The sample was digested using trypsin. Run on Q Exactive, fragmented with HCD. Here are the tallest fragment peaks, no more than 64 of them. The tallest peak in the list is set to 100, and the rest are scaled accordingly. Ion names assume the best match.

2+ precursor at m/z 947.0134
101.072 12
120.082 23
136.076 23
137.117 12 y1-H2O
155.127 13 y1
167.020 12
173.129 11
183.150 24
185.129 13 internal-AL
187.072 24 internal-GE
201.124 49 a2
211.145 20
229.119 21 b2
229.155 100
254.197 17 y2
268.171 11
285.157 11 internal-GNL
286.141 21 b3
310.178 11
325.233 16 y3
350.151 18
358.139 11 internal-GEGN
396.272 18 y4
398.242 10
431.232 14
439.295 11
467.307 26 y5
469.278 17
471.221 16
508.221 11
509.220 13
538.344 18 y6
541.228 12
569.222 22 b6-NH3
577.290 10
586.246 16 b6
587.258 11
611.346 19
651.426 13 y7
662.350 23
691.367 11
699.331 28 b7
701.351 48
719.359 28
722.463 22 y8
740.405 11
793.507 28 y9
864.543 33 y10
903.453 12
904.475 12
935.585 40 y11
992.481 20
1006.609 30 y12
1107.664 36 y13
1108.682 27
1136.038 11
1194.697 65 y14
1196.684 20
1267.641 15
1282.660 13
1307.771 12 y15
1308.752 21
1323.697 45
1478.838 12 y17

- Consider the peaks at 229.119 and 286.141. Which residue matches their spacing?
  The gap is 57.022, which matches glycine (G), residue mass 57.021.

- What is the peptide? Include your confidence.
  DIGEGNLSTAAAAALAAAAVK[Label:13C(6)15N(2)]
Confidence: almost certain, 99%

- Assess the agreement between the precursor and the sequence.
  The m/z should be 947.0120 in theory, so the error is +1.5 ppm.

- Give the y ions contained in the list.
  y1, y2, y3, y4, y5, y6, y7, y8, y9, y10, y11, y12, y13, y14, y15 and y17.

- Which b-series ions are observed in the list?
  b2, b3, b6 and b7.